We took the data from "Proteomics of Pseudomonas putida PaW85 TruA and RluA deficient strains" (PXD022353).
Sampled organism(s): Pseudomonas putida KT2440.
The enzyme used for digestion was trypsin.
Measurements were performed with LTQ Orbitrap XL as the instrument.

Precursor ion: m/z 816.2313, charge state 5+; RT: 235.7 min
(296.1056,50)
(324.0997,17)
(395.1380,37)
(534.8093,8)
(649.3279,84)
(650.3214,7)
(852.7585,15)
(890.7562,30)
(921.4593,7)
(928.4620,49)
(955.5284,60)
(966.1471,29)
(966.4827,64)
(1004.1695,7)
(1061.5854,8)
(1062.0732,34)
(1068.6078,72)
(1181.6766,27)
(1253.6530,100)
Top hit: MTSTPKPLVLIILDGFGHSDIPEHNAIFAANKPVYDR - 0.60
Peak assignments: y5 649.3279, y16²⁺ 921.4593, y24³⁺ 890.7562, y25³⁺ +L 928.4620, y26³⁺ +I 966.1471, b9 955.5284, b10 +L 1068.6078, b10²⁺ 534.8093, b11 +I 1181.6766, b20²⁺ 1062.0732, y26³⁺ iso1 966.4827